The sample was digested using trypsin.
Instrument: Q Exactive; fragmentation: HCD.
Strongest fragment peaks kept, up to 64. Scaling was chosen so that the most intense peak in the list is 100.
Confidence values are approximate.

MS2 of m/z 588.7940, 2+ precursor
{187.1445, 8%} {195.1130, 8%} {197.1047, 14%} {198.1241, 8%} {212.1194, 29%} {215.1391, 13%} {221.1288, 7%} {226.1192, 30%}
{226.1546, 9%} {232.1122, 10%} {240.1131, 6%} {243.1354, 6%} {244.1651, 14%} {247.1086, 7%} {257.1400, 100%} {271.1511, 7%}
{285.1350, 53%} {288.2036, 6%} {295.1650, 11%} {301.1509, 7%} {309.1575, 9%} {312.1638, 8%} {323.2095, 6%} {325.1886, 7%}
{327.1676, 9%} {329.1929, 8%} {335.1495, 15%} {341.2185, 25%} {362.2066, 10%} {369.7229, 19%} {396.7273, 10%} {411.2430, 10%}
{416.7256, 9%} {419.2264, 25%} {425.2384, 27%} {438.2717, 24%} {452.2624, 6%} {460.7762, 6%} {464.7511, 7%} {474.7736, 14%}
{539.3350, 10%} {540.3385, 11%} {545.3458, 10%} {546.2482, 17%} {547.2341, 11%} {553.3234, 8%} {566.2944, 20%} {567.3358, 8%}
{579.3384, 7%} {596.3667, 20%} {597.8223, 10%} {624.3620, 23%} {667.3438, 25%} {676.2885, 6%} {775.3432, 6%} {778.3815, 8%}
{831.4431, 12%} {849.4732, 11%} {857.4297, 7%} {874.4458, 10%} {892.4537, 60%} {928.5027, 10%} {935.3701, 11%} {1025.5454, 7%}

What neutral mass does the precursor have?
Mass (neutral) 1175.573 Da, computed as (m/z − 1.00728) × 2.

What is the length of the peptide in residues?
A total of 11 residues.

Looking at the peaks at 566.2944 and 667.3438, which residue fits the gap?
A gap of 101.0494 fits threonine (T), residue mass 101.0477.

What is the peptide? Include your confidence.
HFPQTFGGGTK
Probability: 99%

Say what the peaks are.
362.21: y4+
419.23: y5+
566.29: y6+
667.34: y7+
892.45: y9+
285.14: b2+
778.38: y8-NH3+
874.45: y9-H2O+
257.14: a2+
309.16: internal PQT-H2O
327.17: internal PQT

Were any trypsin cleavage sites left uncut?
Missed cleavages: none.

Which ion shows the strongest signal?
The ion a2+ accounts for m/z 257.1400: the first 2 residues (HF), charge 1+, minus CO.